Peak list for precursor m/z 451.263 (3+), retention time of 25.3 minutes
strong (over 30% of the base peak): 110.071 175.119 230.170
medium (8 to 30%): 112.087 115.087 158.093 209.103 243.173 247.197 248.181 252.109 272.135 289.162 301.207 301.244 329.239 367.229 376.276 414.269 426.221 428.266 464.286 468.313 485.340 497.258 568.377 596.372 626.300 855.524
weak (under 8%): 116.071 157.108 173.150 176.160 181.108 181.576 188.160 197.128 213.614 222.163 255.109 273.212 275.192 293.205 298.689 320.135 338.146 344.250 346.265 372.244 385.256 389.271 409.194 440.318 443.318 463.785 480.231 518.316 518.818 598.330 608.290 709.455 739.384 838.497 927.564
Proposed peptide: [TMT6plex]-VRQLEAHNR
Chance of being right: 0.99
Other possibilities: -
Molecular formula: C54[13C]4H99N20[15N]O16; Monoisotopic mass: 1350.7683 Da; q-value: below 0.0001; Species: Mus musculus; Measured neutral mass: 1350.767 Da; Residues the ladder does not order: none
Fragment annotation: immonium H 110.071 | immonium R-NH3 112.087 | y1-H2O+ 157.108 | y1-NH3+ 158.093 | y1+ 175.119 | int. AH-CO 181.108 | int. AH 209.103 | y3++ 213.614 | tag ion 230.170 | b2++ 243.173 | int. HN 252.109 | y2-NH3+ 272.135 | y2+ 289.162 | b3-NH3++ 298.689 | a1+ 301.244 | int. EAH-H2O 320.135 | b1+ 329.239 | int. EAH 338.146 | y3-NH3+ 409.194 | y3+ 426.221 | b5++ 428.266 | b6++ 463.785 | b2-NH3+ 468.313 | y4-NH3+ 480.231 | b2+ 485.340 | y4+ 497.258 | b3-NH3+ 596.372 | y5-H2O+ 608.290 | y5+ 626.300 | b4-NH3+ 709.455 | y6+ 739.384 | b5-NH3+ 838.497 | b5+ 855.524

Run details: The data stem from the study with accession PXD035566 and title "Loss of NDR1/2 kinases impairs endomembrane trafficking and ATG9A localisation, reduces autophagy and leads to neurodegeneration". The origin of the sample is Mus musculus. Conditions of this sample: strain: C57BL/6J background; material: hippocampus; time: postnatal day 20; extract: total proteome (phospho-enrichment flow-through), high-pH reversed-phase fraction; tmt mix: 5 control and 5 Ndr1/2 double knockout hippocampi; fraction: high-pH fraction 4. The protease used was trypsin. Fragmentation was carried out by HCD, with Orbitrap Eclipse as the instrument.